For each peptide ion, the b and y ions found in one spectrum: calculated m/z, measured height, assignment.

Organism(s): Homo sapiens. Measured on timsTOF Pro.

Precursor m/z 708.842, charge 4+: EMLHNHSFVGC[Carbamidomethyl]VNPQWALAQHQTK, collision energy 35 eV
376.22/5044 y3
381.67/5737 b6(2+)
448.75/4087 y8(2+)
498.72/7998 b8(2+)
511.23/956 b4
513.28/5825 y4
548.26/4695 b9(2+)
641.34/8608 y5
654.35/4695 y11(2+)
656.78/5220 b11(2+)
706.32/4348 b12(2+)
711.37/4695 y12(2+)
712.37/3044 y6
763.34/10000 b13(2+)
825.46/3652 y7
849.37/2610 b7
869.43/7998 y15(2+)
875.89/3826 b15(2+)
896.49/3999 y8
968.93/3740 b16(2+)
996.44/2174 b8
1082.57/870 y9
1096.51/4609 b19(2+)
1152.53/870 b10
1210.63/2000 y10
1307.69/1044 y11

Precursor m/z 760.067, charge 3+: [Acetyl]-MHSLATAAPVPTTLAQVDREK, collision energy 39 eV
311.12/3157 b2
377.68/3123 b7(2+)
398.15/3894 b3
413.20/2598 b8(2+)
423.23/351 y7(2+)
432.26/2983 y3
461.73/2140 b9(2+)
479.77/702 y8(2+)
511.23/5054 b4
511.26/1790 b10(2+)
530.29/2246 y9(2+)
547.28/2598 y4
580.82/1193 y10(2+)
582.27/8491 b5
629.34/10000 y11(2+)
646.35/4106 y5
660.83/2703 b13(2+)
678.88/2842 y12(2+)
683.32/4841 b6
717.38/2175 b14(2+)
727.40/2246 y13(2+)
754.36/4246 b7
762.92/2070 y14(2+)
774.41/4106 y6
798.44/2246 y15(2+)
825.39/4946 b8
845.45/2280 y7
848.97/1333 y16(2+)
884.48/2246 y17(2+)
922.45/1719 b9
941.03/983 y18(2+)
958.53/3193 y8
984.54/1719 y19(2+)
1021.51/1895 b10
1059.58/1123 y9
1066.54/386 b20(2+)
1160.63/421 y10
1257.68/4561 y11
1320.66/456 b13
1356.75/351 y12
1453.80/807 y13
1524.84/947 y14

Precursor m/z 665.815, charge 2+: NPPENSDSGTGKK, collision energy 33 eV
438.20/6533 b4
490.30/1333 y5
577.33/7065 y6
692.36/6802 y7
754.30/7065 b7
779.39/7866 y8
841.33/3601 b8
893.43/6133 y9
1022.47/2932 y10
1056.42/10000 b11
1119.53/4934 y11

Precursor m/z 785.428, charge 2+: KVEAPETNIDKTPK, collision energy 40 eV
244.17/7881 y2
345.21/2827 y3
357.21/5757 b3
428.25/10000 b4
473.31/4243 y4
588.34/2727 y5
654.35/3940 b6
701.42/2524 y6
815.46/4546 y7
869.44/2524 b8
1097.55/6665 b10
1142.61/6060 y10
1213.64/5454 y11
1326.69/5654 b12

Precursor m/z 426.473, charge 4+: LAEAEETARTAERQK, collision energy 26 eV
316.18/3152 y5(2+)
431.27/10000 y3
486.24/1035 b9(2+)
514.25/3005 b5
536.77/8179 b10(2+)
560.32/4580 y4
572.29/6455 b11(2+)
631.35/2759 y5
636.81/1675 b12(2+)

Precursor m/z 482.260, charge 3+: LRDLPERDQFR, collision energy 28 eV
361.19/8291 y5(2+)
385.22/4390 b3
450.25/4634 y3
474.24/5977 y7(2+)
498.27/8779 b8(2+)
498.30/8779 b4
530.78/4756 y8(2+)
565.27/8413 y4
588.29/10000 y9(2+)
635.83/6953 b10(2+)

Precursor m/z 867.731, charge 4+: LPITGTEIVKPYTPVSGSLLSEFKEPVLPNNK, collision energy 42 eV
211.14/8037 b2
261.16/6450 y2
324.23/4861 b3
375.20/6357 y3
425.28/3831 b4
472.25/5327 y4
482.30/3926 b5
575.35/3552 b11(2+)
583.34/2430 b6
585.34/8877 y5
656.88/3831 b12(2+)
684.40/6729 y6
701.37/5234 y12(2+)
707.40/3364 b13(2+)
712.39/5142 b7
757.91/4111 y13(2+)
781.46/10000 y7
825.47/1869 b8
848.98/3831 b16(2+)
857.97/2524 y15(2+)
910.50/4111 y8
921.01/4299 b18(2+)
924.54/4954 b9
930.00/3645 y17(2+)
1028.06/6357 y19(2+)
1038.59/5513 y9
1052.64/1028 b10
1078.58/4673 y20(2+)
1185.66/5142 y10
1208.64/2336 y22(2+)
1272.69/4954 y23(2+)
1322.22/3552 y24(2+)

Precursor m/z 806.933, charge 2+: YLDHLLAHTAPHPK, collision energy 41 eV
381.22/3794 y3
392.18/10000 b3
478.28/4312 y4
529.24/5000 b4
642.32/1897 b5
650.36/8447 y6
755.41/4482 b6
787.42/1724 y7
826.45/1724 b7
858.46/1724 y8
963.50/6724 b8
971.54/4138 y9
1064.55/2585 b9
1369.70/9136 b12

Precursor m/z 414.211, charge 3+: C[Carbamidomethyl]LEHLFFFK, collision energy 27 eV
270.62/3022 b4(2+)
274.12/3884 b2
294.18/4102 y2
403.16/2949 b3
441.25/10000 y3
484.26/1726 y7(2+)
540.22/3884 b4
588.32/4172 y4
653.31/4316 b5
701.40/863 y5
800.38/720 b6
967.50/1655 y7

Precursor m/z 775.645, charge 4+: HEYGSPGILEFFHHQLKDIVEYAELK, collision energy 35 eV
260.20/5986 y2
267.11/10000 b2
336.14/2834 b6(2+)
364.65/3857 b7(2+)
389.24/3623 y3
421.20/3857 b8(2+)
460.28/5273 y4
477.74/3701 b9(2+)
487.19/2993 b4
542.26/5825 b10(2+)
574.23/4487 b5
604.33/7324 y10(2+)
623.34/4487 y5
724.90/3542 y12(2+)
728.30/8345 b7
752.38/866 y6
757.86/3779 b13(2+)
793.43/787 y13(2+)
826.39/3228 b14(2+)
841.38/6694 b8
851.45/4409 y7
954.47/2756 b9
964.53/3228 y8
1009.03/3623 y16(2+)
1068.52/3071 b18(2+)
1073.55/6455 y17(2+)
1079.56/787 y9
1083.51/1890 b10
1130.09/4016 y18(2+)
1207.66/3071 y10
1320.74/3149 y11
1335.70/945 y23(2+)

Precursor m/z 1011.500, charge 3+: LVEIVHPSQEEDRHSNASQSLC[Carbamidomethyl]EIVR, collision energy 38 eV
342.20/4138 b3
455.29/7759 b4
554.35/6035 b5
676.34/5864 y5
691.41/6035 b6
828.92/3794 y14(2+)
876.46/7412 y7
1015.47/10000 y17(2+)
1171.54/3794 y20(2+)
1179.08/10000 b21(2+)
1240.07/8965 y21(2+)
1289.61/3794 y22(2+)

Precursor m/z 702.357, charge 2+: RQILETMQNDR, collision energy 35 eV
285.17/8462 b2
290.15/8154 y2
398.25/3538 b3
511.34/9692 b4
532.25/5229 y4
640.38/5386 b5
663.29/6152 y5
741.43/1692 b6
764.34/5078 y6
872.47/7847 b7
893.38/10000 y7
1000.52/3230 b8
1006.46/4614 y8
1114.57/9692 b9
1119.55/5693 y9
1229.59/3384 b10
1247.60/3845 y10

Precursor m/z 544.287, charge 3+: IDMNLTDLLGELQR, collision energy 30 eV
229.12/1689 b2
303.18/1862 y2
358.21/2379 y6(2+)
360.16/1827 b3
416.26/3069 y3
474.20/4656 b4
545.30/4897 y4
587.29/862 b5
602.33/10000 y5
636.35/379 y11(2+)
688.33/379 b6
715.41/4241 y6
759.39/1414 y13(2+)
803.36/4622 b7
828.49/379 y7
916.44/1759 b8
943.52/345 y8
1029.53/828 b9
1044.57/1241 y9
1271.70/862 y11

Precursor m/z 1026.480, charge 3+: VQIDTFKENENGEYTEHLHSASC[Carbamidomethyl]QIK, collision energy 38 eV
456.25/10000 b4
635.32/4761 y5
704.36/6904 b6
793.39/8569 y7
1001.95/4285 y17(2+)
1058.97/2856 y18(2+)
1074.50/3096 b18(2+)
1123.49/2739 y19(2+)
1425.65/5356 y24(2+)